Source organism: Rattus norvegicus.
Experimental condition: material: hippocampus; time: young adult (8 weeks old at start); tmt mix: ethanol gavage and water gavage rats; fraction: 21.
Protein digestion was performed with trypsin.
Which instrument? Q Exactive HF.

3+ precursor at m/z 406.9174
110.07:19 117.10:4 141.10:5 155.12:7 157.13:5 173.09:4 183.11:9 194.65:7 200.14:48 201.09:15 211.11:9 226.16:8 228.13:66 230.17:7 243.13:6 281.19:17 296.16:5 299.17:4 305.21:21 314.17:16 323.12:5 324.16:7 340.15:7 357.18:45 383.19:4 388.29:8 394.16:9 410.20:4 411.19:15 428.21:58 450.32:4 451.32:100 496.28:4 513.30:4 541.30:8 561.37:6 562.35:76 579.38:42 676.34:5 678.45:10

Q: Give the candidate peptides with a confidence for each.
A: NLEAIVQK(+304.21) (high, 99%)

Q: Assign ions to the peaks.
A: 173.09 (int. EA-28) | 200.14 (a2) | 201.09 (int. EA) | 211.11 (b2-17) | 226.16 (y1^2+) | 228.13 (b2) | 243.13 (int. LE) | 296.16 (int. LEA-18) | 305.21 (tag ion) | 314.17 (int. LEA) | 340.15 (b3-17) | 357.18 (b3) | 410.20 (b4-18) | 411.19 (b4-17) | 428.21 (b4) | 451.32 (y1) | 513.30 (a5) | 541.30 (b5) | 561.37 (y2-18) | 562.35 (y2-17) | 579.38 (y2) | 678.45 (y3)